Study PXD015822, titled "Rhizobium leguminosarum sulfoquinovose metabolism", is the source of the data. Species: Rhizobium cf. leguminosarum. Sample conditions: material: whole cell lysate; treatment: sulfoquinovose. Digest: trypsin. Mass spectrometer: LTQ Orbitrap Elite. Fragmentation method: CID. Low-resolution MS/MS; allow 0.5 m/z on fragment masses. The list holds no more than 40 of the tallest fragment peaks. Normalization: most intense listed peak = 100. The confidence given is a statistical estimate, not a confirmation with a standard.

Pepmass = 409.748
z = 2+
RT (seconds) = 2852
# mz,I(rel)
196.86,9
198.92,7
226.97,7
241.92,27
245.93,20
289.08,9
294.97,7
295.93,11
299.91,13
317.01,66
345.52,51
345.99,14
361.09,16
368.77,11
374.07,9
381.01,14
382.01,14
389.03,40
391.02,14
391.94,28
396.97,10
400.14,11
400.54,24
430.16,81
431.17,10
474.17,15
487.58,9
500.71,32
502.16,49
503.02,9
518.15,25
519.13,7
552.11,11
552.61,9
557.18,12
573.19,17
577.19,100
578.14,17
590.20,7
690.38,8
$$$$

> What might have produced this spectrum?
AGLFLAAR - almost certain, 99%

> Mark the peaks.
y2 = 245.93, y3 = 317.01, y4 = 430.16, y5 = 577.19, y5++ = 289.08, y6 = 690.38, y6++ = 345.52, y7++ = 374.07, b3 = 241.92, b4 = 389.03, b5 = 502.16, b6 = 573.19, a4 = 361.09, a5 = 474.17, parent-H2O++ = 400.54, y4 isotope = 431.17, b5 isotope = 503.02, y5 isotope = 578.14

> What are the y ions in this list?
y2, y3, y4, y5, y6 and y7.